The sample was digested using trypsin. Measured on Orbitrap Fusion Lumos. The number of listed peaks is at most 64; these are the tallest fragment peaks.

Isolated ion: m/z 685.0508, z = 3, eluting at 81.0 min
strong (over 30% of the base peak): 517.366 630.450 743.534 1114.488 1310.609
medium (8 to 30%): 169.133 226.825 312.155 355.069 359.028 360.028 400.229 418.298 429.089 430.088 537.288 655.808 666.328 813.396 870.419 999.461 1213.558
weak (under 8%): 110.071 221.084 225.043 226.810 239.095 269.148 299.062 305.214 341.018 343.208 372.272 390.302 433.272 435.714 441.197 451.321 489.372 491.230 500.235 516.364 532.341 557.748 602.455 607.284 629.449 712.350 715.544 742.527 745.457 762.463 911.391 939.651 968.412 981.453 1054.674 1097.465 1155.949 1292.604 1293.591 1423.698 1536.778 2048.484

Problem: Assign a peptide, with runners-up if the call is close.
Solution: [TMTpro]-LVILPVDQ[Deamidated]GFEHGPAR (99%)

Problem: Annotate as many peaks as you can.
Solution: [(110.07, "immonium H"), (269.15, "y5++"), (305.21, "cleaved tag"), (312.16, "PVD internal"), (343.21, "y3+"), (390.30, "a1+"), (400.23, "y4+"), (418.30, "b1+"), (435.71, "y8++"), (441.20, "PVDQ[Deamidated] internal"), (489.37, "a2+"), (491.23, "y9-H2O++"), (500.24, "y9++"), (517.37, "b2+"), (537.29, "y5+"), (557.75, "y10++"), (602.46, "a3+"), (607.28, "y11++"), (630.45, "b3+"), (655.81, "y12++"), (666.33, "y6+"), (712.35, "y13++"), (743.53, "b4+"), (813.40, "y7+"), (870.42, "y8+"), (939.65, "b6+"), (981.45, "y9-H2O+"), (999.46, "y9+"), (1054.67, "b7+"), (1097.47, "y10-NH3+"), (1114.49, "y10+"), (1213.56, "y11+"), (1292.60, "y12-H2O+"), (1293.59, "y12-NH3+"), (1310.61, "y12+"), (1423.70, "y13+"), (1536.78, "y14+")]

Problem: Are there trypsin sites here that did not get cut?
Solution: Missed cleavages: none.